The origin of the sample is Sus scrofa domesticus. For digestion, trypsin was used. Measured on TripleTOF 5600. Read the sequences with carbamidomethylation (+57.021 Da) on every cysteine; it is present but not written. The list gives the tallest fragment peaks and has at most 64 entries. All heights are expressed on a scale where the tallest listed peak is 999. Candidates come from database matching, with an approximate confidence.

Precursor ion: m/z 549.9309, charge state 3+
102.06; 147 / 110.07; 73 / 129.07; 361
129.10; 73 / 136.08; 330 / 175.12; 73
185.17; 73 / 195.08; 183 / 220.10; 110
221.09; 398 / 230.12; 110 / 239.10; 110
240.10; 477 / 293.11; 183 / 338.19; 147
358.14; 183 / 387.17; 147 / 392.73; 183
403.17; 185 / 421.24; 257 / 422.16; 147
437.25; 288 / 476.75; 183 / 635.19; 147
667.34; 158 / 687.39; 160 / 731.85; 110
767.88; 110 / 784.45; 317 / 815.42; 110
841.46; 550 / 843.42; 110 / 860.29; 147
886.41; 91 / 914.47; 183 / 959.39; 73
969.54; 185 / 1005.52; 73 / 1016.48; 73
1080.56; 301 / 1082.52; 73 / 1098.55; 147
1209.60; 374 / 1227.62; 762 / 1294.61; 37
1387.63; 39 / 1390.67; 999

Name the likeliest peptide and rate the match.
EQYEEQGPHIVYR
Confidence in the match: 99%

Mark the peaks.
a1 (102.06), imm H (110.07), imm Y (136.08), y1 (175.12), a2 (230.12), b2-H2O (240.10), y6^2 (392.73), b3-H2O (403.17), y7^2 (421.24), y3 (437.25), y8-NH3^2 (476.75), y5 (687.39), y6 (784.45), y7 (841.46), y8 (969.54), y9-H2O (1080.56), y9 (1098.55), y10-H2O (1209.60), y10 (1227.62), y11 (1390.67)

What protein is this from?
Actin like 9 (ACTL9, A0A4X1VLN3), residues 401 to 413.

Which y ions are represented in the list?
y1, y3, y5, y6, y7, y8, y9, y10 and y11.